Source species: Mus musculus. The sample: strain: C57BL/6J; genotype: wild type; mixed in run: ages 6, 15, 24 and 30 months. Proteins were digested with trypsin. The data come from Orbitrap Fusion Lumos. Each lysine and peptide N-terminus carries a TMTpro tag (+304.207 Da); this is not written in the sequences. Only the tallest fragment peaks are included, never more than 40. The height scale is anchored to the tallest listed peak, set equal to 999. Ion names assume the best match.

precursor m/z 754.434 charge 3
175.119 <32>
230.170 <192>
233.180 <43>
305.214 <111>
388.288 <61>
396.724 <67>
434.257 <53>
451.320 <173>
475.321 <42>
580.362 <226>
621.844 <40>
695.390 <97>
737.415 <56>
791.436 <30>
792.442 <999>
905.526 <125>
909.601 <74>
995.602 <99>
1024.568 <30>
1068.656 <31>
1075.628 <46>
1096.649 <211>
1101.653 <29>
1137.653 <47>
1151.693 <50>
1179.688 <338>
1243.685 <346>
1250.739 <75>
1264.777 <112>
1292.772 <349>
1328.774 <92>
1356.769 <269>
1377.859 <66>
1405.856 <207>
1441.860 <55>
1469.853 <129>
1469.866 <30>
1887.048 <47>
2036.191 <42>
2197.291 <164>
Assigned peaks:
- 451.320: y(1)
- 580.362: y(2)
- 695.390: y(3)
- 792.442: y(4)
- 396.724: y(4)^2+
- 905.526: y(5)
- 434.257: b(1)
- 995.602: b(3)
- 1096.649: b(4)
- 1243.685: b(5)
- 1356.769: b(6)
- 1469.853: b(7)
- 1101.653: y(7)-CH4SO
- 1179.688: b(5)-CH4SO
- 1292.772: b(6)-CH4SO
- 1405.856: b(7)-CH4SO
- 1068.656: a(4)
- 1328.774: a(6)
- 1441.860: a(7)
- 305.214: intact tag
Peptide: EKETM(+15.99)IIPDEK
Confidence in the match: very strong
Competing matches: n/a
Mods: oxidation on M5; Cleavages seen: 9 of 10; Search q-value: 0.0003; Protein: Mimecan (Ogn, Q62000); Location: 59-69; Protein's organism: Mus musculus; Neutral mass: 2260.280 Da